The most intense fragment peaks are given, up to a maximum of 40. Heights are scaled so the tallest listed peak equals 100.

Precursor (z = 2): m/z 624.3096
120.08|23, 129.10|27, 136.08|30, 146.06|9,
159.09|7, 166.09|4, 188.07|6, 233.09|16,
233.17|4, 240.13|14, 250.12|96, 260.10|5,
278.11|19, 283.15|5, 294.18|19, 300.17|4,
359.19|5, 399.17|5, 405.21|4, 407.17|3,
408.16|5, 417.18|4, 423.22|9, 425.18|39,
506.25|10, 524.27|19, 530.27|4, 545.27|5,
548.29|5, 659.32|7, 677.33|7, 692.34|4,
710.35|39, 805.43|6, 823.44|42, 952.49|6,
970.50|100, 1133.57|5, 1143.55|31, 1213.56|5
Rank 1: NYFLWTEKF (prob. 99%)
Chemical formula: C63H82N12O15
Calculated mass: 1246.6023 Da
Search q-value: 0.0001
Protein's organism: Homo sapiens
Precursor neutral mass: 1246.605 Da
Matched peaks: 120.08 -> Imm-F; 136.08 -> Imm-Y; 159.09 -> Imm-W; 166.09 -> y1; 250.12 -> a2; 260.10 -> b2-18; 278.11 -> b2; 294.18 -> y2; 300.17 -> internal LW; 359.19 -> internal TEK; 399.17 -> internal WTE-18; 405.21 -> y3-18; 407.17 -> b3-18; 408.16 -> b3-17; 417.18 -> internal WTE; 423.22 -> y3; 425.18 -> b3; 524.27 -> y4; 530.27 -> internal LWTE; 545.27 -> internal WTEK; 548.29 -> internal FLWT; 692.34 -> y5-18; 710.35 -> y5; 805.43 -> y6-18; 823.44 -> y6; 952.49 -> y7-18; 970.50 -> y7; 1133.57 -> y8

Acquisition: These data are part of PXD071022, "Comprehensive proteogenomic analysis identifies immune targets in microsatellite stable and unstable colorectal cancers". The sample under study is from Homo sapiens. Recorded for this sample: material: primary tumor tissue (colon); clinical group: colorectal adenocarcinoma; extract: HLA class I peptides (W6/32 immunoprecipitation). Take into account that no protease digestion was applied to these peptides. MS used: Orbitrap Ascend.